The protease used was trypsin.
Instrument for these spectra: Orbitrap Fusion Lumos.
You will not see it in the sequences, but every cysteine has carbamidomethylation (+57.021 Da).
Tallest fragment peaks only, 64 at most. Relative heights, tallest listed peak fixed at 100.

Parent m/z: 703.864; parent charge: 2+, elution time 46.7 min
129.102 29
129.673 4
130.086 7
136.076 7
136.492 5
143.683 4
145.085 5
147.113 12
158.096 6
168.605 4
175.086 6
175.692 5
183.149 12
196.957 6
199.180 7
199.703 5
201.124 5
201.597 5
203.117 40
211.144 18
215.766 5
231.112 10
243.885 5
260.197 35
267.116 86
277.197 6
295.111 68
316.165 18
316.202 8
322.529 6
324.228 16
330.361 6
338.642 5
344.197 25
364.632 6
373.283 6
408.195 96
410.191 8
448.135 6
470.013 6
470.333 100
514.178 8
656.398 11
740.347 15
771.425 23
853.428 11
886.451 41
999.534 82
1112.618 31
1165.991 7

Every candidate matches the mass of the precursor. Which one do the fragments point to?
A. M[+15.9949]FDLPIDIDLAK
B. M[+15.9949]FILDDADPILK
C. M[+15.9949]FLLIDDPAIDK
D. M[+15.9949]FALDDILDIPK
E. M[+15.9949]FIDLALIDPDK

Answer B: M[+15.9949]FILDDADPILK. Matched b and y ions: 3 for A, 11 for B, 6 for C, 3 for D and 6 for E.

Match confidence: almost certain, 99%
What each peak is: 129.102 is y1-18, 130.086 is y1-17, 147.113 is y1, 183.149 is internal PI-28, 211.144 is internal PI, 231.112 is b2-64, 260.197 is y2, 267.116 is a2, 295.111 is b2, 324.228 is internal PIL, 344.197 is b3-64, 373.283 is y3, 408.195 is b3, 470.333 is y4, 656.398 is y6, 771.425 is y7, 886.451 is y8, 999.534 is y9, 1112.618 is y10